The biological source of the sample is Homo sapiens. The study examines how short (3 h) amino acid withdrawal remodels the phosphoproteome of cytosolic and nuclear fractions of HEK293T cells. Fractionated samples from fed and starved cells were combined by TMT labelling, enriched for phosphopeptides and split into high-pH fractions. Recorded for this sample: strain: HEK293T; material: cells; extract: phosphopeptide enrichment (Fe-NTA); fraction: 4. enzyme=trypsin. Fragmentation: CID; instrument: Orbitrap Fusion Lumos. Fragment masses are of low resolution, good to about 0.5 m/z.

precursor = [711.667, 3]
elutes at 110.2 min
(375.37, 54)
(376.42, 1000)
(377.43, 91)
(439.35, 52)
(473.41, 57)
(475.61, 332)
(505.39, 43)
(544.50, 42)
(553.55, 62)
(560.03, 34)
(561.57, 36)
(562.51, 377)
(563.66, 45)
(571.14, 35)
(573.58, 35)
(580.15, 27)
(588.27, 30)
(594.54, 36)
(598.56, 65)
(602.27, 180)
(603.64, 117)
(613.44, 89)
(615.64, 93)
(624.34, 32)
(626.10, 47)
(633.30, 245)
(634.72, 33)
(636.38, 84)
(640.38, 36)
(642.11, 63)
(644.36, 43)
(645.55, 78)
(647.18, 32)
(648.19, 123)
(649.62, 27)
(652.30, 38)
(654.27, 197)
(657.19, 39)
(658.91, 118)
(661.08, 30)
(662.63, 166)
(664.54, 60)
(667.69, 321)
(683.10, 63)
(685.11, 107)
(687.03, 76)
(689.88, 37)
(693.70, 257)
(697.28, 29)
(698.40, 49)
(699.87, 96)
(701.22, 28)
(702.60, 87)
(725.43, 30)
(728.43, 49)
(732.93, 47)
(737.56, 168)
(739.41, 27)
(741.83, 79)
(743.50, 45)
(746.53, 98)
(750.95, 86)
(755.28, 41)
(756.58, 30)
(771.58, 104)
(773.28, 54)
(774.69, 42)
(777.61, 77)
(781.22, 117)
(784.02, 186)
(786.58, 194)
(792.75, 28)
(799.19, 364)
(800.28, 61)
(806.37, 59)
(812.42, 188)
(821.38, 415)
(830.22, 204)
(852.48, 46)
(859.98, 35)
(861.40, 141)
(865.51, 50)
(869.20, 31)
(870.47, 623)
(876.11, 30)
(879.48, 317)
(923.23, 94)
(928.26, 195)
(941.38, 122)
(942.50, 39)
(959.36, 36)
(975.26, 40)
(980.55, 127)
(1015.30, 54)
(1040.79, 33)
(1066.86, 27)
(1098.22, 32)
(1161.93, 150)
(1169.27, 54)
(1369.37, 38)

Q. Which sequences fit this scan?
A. [+42.0106]-MDDS[+79.9663]EVESTASILASVK[+229.1629]
Assignment confidence: confident, 99%
Alternatives: n/a

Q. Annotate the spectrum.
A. y1 376.42, y1 isotope 377.43, y2 475.61, y9 2+ 560.03, y3 562.51, y3 isotope 563.66, b4 571.14, b5-H3PO4 602.27, y10 2+ 603.64, y4 633.30, y11-H2O 2+ 658.91, y11 2+ 667.69, b6-H3PO4 701.22, b14-H3PO4 2+ 737.56, y5 746.53, b13 2+ 750.95, b6-H2O or b15-H3PO4 2+ 781.22, b14 2+ 786.58, b6 799.19, b6 isotope 800.28, b15 2+ or b7-H3PO4 830.22, y14 2+ 865.51, b16-H2O 2+ 870.47, b16 2+ 879.48, y15 2+ 923.23, b7 928.26, y16 2+ 980.55, b8 1015.30

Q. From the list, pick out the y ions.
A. y1, y2, y3, y4, y5, y9, y10, y11, y14, y15 and y16.